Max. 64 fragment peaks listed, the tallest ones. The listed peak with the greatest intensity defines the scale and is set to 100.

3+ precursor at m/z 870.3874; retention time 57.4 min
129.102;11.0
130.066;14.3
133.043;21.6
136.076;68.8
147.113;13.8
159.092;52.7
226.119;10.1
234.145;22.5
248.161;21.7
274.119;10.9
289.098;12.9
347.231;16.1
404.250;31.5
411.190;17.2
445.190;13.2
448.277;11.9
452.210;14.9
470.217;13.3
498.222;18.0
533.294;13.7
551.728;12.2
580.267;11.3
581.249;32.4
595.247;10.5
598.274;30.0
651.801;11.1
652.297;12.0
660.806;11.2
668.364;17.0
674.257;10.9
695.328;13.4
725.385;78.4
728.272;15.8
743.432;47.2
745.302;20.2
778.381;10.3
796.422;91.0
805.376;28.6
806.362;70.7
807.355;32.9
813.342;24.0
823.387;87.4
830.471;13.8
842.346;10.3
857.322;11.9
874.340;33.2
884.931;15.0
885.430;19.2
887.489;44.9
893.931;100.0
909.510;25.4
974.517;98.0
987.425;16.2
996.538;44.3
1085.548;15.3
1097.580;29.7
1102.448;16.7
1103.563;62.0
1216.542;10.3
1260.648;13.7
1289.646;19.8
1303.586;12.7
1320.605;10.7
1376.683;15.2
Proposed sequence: C[Carbamidomethyl]QGVDNAELN[Deamidated]SC[Carbamidomethyl]YTSIAGGYTVTK - near certain, 98%
Monoisotopic mass: 2608.1421 Da
Explained intensity: 36%
Backbone bonds with an ion: 18 of 23
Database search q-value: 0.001
Organism: Aspergillus oryzae
Observed mass: 2608.140 Da
Fragment ions: 147.113: y1, 248.161: y2, 347.231: y3, 448.277: y4, 668.364: y6, 725.385: y7, 796.422: y8, 909.510: y9, 996.538: y10, 1097.580: y11, 1260.648: y12, 289.098: b2, 445.190: b4, 674.257: b6, 745.302: b7, 874.340: b8, 987.425: b9, 1102.448: b10, 129.102: y1-H2O, 1216.542: y23-NH3²⁺, 728.272: b7-NH3, 857.322: b8-NH3, 133.043: a1, 136.076: imm(Y)

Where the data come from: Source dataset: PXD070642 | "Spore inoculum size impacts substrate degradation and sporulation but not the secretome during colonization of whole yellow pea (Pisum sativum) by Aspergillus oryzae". Organisms in this study: Lathyrus oleraceus and Aspergillus oryzae RIB40. Recorded for this sample: material: aqueous extract of colonized pea; time: 7 days; medium: whole yellow pea (solid-state fermentation). Protein cleavage by trypsin. MS used: Orbitrap Exploris 480.